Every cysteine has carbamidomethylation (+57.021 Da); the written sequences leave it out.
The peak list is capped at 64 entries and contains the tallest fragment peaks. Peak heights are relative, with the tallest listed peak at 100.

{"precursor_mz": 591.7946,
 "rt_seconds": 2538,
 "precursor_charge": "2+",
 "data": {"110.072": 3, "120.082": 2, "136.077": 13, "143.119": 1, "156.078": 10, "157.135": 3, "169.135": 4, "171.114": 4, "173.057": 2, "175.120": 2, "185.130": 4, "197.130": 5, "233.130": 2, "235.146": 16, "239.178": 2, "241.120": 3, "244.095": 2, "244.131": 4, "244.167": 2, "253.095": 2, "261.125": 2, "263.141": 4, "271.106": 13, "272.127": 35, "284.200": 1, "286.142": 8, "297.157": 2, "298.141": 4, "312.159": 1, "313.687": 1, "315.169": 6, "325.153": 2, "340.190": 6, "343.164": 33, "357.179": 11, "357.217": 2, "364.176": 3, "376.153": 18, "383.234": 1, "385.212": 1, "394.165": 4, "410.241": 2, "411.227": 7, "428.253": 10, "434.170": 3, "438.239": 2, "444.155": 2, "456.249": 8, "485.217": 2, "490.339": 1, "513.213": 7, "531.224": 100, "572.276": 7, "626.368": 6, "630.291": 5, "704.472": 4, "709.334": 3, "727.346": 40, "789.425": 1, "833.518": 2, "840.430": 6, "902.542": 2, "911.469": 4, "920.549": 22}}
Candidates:
#1 GDVALPVPYDH (prob. 99%)
Mods: none
Mass error: +2.5 ppm
Share of listed intensity explained: 76%
From protein: Platelet-derived growth factor receptor beta (PDGFRB, P09619)
Protein's organism: Homo sapiens
Order not shown by the fragments: G1-D2
Peak identities: 110.072: imm(H), 136.077: imm(Y), 143.119: internal VA-CO, 156.078: y1, 157.135: internal AL-CO, 169.135: internal PV-CO, 171.114: internal VA, 173.057: b2, 185.130: internal AL, 197.130: internal PV, 233.130: internal PY-CO, 244.131: a3, 253.095: y2-H2O, 261.125: internal PY, 271.106: y2, 272.127: b3, 284.200: internal VAL, 286.142: internal DVA, 315.169: a4, 325.153: b4-H2O, 343.164: b4, 364.176: y6²⁺, 376.153: internal PYD, 428.253: a5, 434.170: y3, 438.239: b5-H2O, 456.249: b5, 513.213: y4-H2O, 531.224: y4, 572.276: internal PVPYD, 630.291: y5, 709.334: y6-H2O, 727.346: y6, 840.430: y7, 911.469: y8

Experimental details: The sample analysed here came from Homo sapiens. Ion dissociation was performed by HCD.